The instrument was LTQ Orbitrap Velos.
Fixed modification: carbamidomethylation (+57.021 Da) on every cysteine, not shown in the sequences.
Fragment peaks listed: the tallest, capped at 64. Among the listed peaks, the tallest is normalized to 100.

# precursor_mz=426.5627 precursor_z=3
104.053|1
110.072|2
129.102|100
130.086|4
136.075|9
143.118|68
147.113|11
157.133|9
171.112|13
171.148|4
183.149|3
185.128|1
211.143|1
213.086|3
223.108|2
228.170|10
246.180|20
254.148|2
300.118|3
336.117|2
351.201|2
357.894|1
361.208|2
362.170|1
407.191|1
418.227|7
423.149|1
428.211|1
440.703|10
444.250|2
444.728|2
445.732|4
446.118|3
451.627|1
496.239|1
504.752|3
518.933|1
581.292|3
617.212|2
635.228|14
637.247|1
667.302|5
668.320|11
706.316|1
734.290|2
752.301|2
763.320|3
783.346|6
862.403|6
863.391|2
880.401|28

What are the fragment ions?
y1 +K = 147.113 | y2 +V = 246.180 | y6 = 668.320 | y8 +DP = 880.401 | y8 2+ = 440.703 | y9 2+ +K = 504.752 | y1-H2O = 129.102 | y1-NH3 = 130.086 | y2-H2O = 228.170 | y8-H2O = 862.403 | y8-NH3 = 863.391 | y9-NH3 2+ = 496.239 | b8-H3PO4 2+ = 418.227

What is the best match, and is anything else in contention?
(ac)-VKKDPS(ph)GVVVK
Confidence: 95%
Other candidates: none

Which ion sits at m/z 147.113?
For m/z 147.113, the assignment is y1: the last residue (K), charge 1+.